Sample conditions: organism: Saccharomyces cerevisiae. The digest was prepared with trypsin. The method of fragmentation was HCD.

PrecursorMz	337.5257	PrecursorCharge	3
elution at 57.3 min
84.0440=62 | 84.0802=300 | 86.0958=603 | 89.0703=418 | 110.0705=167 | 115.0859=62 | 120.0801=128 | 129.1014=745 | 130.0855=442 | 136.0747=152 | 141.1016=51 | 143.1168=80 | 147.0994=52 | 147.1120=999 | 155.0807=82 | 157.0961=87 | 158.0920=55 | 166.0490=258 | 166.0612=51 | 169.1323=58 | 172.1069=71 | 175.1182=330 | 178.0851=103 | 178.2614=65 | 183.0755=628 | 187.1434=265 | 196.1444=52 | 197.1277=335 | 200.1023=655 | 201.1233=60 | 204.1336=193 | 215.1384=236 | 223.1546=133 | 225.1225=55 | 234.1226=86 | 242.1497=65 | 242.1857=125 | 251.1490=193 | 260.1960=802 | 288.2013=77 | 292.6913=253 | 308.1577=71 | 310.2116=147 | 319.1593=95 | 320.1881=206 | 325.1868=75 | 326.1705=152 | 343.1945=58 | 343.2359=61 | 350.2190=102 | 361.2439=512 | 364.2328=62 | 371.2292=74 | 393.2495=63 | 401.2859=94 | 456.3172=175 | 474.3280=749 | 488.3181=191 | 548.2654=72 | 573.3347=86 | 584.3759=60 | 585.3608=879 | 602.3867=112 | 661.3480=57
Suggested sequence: VLHIAGTN(+0.98)GK (98%)
Modifications: deamidation on N8
Formula: C44H75N13O14
Precursor mass error: -0.4 ppm
Measured neutral mass: 1009.555 Da
Order not fixed by the main ion series: V1-H3, A5-T7
Peak assignments: 147.11: y1; 204.13: y2; 319.16: y3; 548.27: y6; 661.35: y7; 350.22: b3; 129.10: y1-H2O; 130.09: y1-NH3; 84.08: imm(K-NH3); 86.10: imm(L/I); 110.07: imm(H)